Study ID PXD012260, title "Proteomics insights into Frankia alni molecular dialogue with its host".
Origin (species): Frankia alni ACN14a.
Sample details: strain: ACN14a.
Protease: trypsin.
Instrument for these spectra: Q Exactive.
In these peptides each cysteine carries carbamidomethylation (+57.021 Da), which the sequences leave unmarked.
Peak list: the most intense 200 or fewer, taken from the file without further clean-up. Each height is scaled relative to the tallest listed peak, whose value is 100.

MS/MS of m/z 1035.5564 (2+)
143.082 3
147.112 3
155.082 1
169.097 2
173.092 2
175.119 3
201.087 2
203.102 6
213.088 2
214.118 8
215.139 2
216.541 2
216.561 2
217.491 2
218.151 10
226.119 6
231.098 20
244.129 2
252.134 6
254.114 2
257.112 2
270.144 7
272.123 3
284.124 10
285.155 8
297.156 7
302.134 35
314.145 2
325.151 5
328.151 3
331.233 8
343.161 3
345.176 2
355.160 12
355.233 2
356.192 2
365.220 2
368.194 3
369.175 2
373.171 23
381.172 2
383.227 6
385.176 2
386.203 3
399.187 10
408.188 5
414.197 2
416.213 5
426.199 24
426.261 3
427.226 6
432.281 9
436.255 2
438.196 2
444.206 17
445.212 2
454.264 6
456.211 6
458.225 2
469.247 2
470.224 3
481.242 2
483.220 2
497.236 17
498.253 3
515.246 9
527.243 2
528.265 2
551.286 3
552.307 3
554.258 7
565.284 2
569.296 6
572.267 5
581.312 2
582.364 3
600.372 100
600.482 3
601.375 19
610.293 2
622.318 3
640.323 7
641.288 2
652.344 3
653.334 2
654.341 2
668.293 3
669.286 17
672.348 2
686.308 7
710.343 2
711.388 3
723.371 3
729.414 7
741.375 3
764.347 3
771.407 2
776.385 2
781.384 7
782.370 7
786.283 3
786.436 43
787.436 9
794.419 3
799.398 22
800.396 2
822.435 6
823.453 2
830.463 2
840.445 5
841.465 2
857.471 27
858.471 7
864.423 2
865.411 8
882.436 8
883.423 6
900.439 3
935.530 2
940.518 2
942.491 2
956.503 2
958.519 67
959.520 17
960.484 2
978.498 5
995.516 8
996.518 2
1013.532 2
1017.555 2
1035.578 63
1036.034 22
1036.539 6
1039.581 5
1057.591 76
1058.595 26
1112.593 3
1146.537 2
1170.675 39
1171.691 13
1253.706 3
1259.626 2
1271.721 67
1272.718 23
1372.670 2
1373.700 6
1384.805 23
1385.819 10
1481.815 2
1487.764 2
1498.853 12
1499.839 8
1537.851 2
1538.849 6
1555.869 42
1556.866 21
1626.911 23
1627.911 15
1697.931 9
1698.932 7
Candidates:
#1 TEAAAAGNLTIVTAGEPATIAK (secure, 99%)
Mods: none
Chemical formula: C89H152N24O32
Calculated monoisotopic mass: 2069.1004 Da
Share of listed intensity explained: 78%
Backbone bonds with an ion: 19 of 21
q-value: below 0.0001
Source protein: Dehydrogenase (FRAAL1509, Q0RQK9)
Organism: Frankia alni
Stretches of unproven order: T1-E2, P17-A18
Explained peaks: y6 at 600.37, y11 at 1057.59, y13 at 1271.72, y10 at 958.52, y8 at 786.44, y16 at 1555.87, y12 at 1170.68, b3 at 302.13, y9 at 857.47, y11 M+1 at 1058.60, b5-H2O at 426.20, b4 at 373.17, y13 M+1 at 1272.72, y14 at 1384.81, y17 at 1626.91, b9 at 799.40, y16 M+1 at 1556.87, b2 at 231.10, y6 M+1 at 601.38, y10 M+1 at 959.52, b8-NH3 at 669.29, b6-H2O at 497.24, b5 at 444.21, y17 M+1 at 1627.91, y15 at 1498.85, b4-H2O at 355.16, int. EPAT at 399.19, y2 at 218.15, y14 M+1 at 1385.82, b3-H2O at 284.12, y18 at 1697.93, y8 M+1 at 787.44, b6 at 515.25, y4 at 432.28, y3 at 331.23, int. AAA at 214.12, b11-H2O at 995.52, int. GNL at 285.16, b10-H2O at 882.44, b9-NH3 at 782.37, y9 M+1 at 858.47, b8 at 686.31, b7-H2O at 554.26, int. PAT at 270.14, b9-H2O at 781.38, y7 at 729.41, y18 M+1 at 1698.93, int. PAT-H2O at 252.13, b10-NH3 at 883.42, int. PATI at 383.23, int. PATIA at 454.26, a2 at 203.10, y16-NH3 at 1538.85, a5 at 416.21, y9-NH3 at 840.45, y11-H2O at 1039.58, b7 at 572.27, b8-H2O at 668.29, int. EAAA at 343.16, int. EAA at 272.12, b12 at 1112.59, int. AA at 143.08, b10 at 900.44, int. GNLT at 386.20, y6-H2O at 582.36, y13-H2O at 1253.71, y1 at 147.11, b2-H2O at 213.09, b11-H2O M+1 at 996.52, int. EAA-H2O at 254.11, int. PA at 169.10, y10-H2O at 940.52, y16-H2O at 1537.85, b11 at 1013.53, b9 M+1 at 800.40, b5 M+1 at 445.21, y15-NH3 at 1481.82, int. TA at 173.09, int. AGNL at 356.19, int. LT at 215.14, a4 at 345.18, int. AAGN at 314.15, int. EA at 201.09, int. TA-H2O at 155.08